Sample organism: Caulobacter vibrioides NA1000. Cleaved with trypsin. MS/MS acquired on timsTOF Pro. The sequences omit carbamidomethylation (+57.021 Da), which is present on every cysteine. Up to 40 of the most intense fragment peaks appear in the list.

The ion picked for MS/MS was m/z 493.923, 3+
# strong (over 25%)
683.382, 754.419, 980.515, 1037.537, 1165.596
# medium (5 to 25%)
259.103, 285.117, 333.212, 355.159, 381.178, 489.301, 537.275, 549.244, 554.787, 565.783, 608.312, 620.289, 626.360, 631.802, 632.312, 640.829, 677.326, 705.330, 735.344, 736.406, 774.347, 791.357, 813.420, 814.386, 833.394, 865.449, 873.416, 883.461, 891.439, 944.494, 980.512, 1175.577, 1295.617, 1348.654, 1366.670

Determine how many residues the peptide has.
A total of 16 residues.

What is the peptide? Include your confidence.
LSNGAGPEAGHGVSVK [near certain, 99%]

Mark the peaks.
259.103 = internal SNG, 333.212 = y3, 355.159 = b4-NH3, 489.301 = y5, 549.244 = internal PEAGHG, 554.787 = y12^2+, 626.360 = y6, 631.802 = y14-NH3^2+, 683.382 = y7, 736.406 = y8-H2O, 754.419 = y8, 865.449 = y9-H2O, 883.461 = y9, 980.515 = y10, 1037.537 = y11, 1165.596 = y13, 1348.654 = y15-H2O, 1366.670 = y15

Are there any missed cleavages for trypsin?
It has none.

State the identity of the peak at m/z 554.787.
Assignment for m/z 554.787: y12^2+, i.e. the last 12 residues (AGPEAGHGVSVK), charge 2+.

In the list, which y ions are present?
y3, y5, y6, y7, y8, y9, y10, y11, y12, y13 and y15.

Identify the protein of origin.
Bifunctional protein PutA (putA, A0A0H3C5Q1), residues 222 to 237.